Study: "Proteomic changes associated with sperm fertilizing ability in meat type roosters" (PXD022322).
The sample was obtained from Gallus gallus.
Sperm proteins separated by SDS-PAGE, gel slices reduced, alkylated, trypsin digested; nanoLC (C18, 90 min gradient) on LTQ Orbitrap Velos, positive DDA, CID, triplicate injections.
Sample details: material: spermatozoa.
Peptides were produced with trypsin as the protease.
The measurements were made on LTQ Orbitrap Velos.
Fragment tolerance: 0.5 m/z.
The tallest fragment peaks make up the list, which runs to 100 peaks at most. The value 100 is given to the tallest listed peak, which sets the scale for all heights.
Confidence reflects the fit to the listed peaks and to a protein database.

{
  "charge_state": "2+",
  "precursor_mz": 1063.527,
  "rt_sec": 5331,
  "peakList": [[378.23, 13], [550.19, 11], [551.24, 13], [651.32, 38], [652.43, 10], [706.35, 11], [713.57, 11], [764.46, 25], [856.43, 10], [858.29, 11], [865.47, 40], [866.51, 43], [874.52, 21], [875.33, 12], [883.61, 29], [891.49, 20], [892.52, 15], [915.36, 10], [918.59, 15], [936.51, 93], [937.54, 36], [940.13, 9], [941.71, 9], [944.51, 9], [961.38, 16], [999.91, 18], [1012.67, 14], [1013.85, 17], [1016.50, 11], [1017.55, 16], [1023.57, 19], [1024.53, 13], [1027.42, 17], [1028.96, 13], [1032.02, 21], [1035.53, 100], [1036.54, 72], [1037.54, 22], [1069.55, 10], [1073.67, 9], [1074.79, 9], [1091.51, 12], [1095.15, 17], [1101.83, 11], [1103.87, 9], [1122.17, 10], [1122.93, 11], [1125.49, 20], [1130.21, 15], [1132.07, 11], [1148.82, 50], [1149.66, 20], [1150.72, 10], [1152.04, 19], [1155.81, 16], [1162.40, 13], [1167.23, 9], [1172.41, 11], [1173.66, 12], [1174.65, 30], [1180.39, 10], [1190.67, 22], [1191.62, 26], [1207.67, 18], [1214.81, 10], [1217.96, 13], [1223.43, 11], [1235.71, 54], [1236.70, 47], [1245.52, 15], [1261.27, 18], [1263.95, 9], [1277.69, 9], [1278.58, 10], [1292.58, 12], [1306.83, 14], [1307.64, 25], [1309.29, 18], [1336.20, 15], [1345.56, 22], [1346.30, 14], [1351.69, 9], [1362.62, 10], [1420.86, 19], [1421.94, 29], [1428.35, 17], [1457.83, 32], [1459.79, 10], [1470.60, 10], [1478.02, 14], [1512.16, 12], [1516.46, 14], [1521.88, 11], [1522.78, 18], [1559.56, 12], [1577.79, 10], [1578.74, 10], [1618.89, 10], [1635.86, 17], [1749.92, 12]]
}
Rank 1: DDLFNTNASIVATLTTAC(cam)AK 99%
Modified residues: carbamidomethylation on C18; Formula: C90H148N24O33S; Explained intensity: 43%; Bond coverage: 13 of 19; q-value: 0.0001; Protein match: Malate dehydrogenase (MDH2, E1BVT3); Position in protein: 110-129; Protein's organism: Gallus gallus
Fragment assignments: 378.23 is y3, 550.19 is y5, 651.32 is y6, 652.43 is y6 13C, 706.35 is b6, 764.46 is y7, 865.47 is y8, 891.49 is b8, 936.51 is y9, 937.54 is y9 13C, 961.38 is b9-NH3, 1017.55 is y10-H2O, 1035.53 is y10, 1036.54 is y10 13C, 1091.51 is b10, 1148.82 is y11, 1149.66 is y11 13C, 1190.67 is b11, 1235.71 is y12, 1236.70 is y12 13C, 1306.83 is y13, 1362.62 is b13, 1420.86 is y14, 1457.83 is b14-H2O, 1521.88 is y15, 1618.89 is y16-NH3, 1635.86 is y16